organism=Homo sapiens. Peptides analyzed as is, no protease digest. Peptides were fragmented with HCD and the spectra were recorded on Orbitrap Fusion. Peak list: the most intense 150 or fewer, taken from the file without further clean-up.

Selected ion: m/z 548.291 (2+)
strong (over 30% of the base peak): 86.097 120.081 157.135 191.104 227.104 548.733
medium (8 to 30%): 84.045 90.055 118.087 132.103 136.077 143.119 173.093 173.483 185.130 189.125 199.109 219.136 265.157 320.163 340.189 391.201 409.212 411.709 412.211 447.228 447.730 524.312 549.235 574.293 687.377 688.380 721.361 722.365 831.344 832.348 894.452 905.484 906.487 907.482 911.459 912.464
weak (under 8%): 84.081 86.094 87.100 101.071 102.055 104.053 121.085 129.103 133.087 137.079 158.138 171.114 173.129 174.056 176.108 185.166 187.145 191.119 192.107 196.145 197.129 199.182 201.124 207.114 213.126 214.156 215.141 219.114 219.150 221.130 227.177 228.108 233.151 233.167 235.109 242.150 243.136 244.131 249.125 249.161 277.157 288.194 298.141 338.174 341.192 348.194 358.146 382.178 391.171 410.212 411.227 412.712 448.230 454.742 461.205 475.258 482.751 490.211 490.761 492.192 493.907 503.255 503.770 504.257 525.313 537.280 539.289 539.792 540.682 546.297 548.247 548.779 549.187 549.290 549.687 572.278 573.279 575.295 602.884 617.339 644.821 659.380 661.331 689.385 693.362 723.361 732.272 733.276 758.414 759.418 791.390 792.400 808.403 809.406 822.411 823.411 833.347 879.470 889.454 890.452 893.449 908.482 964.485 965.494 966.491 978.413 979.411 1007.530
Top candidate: ALPELYAFTA
Match confidence: near certain, 99%
Mods: none | Calculated mass: 1094.5648 Da | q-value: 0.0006 | Measured neutral mass: 1094.567 Da | Order not fixed by the main ion series: A1-L2, P3-E4
Labelled peaks: 90.055 (y1); 191.104 (y2); 338.174 (y3); 409.212 (y4); 572.278 (y5); 911.459 (y8); 185.130 (b2); 411.227 (b4); 524.312 (b5); 687.377 (b6); 758.414 (b7); 905.484 (b8); 173.093 (y2-H2O); 320.163 (y3-H2O); 391.201 (y4-H2O); 893.449 (y8-H2O); 157.135 (a2); 659.380 (a6); 539.289 (prec-H2O²⁺); 191.119 (internal AF-CO); 199.109 (internal PE-CO); 207.114 (internal YA-CO); 215.141 (internal EL-CO); 219.114 (internal AF); 221.130 (internal FT-CO); 227.104 (internal PE); 235.109 (internal YA); 243.136 (internal EL); 249.125 (internal FT); 249.161 (internal LY-CO); 277.157 (internal LY); 340.189 (internal LPE); 348.194 (internal LYA); 382.178 (internal YAF); 503.255 (internal PELY); 574.293 (internal PELYA); 84.045 (Imm-E-H2O); 86.097 (Imm-L/I); 102.055 (Imm-E); 120.081 (Imm-F); 136.077 (Imm-Y); 87.100 (Imm-L/I 13C); 121.085 (Imm-F 13C); 137.079 (Imm-Y 13C); 158.138 (a2 13C); 192.107 (y2 13C); 228.108 (internal PE 13C); 341.192 (internal LPE 13C); 410.212 (y4 13C); 504.257 (internal PELY 13C); 525.313 (b5 13C); 573.279 (y5 13C); 575.295 (internal PELYA 13C); 688.380 (b6 13C); 689.385 (b6 13C2); 906.487 (b8 13C); 907.482 (b8 13C2); 908.482 (b8 13C3); 912.464 (y8 13C)
Apparently also in the isolation window: MQDPMEVFV [z=2] - 118.087 (y1); 265.157 (y2); 721.361 (y6); 732.272 (b6); 831.344 (b7); 978.413 (b8)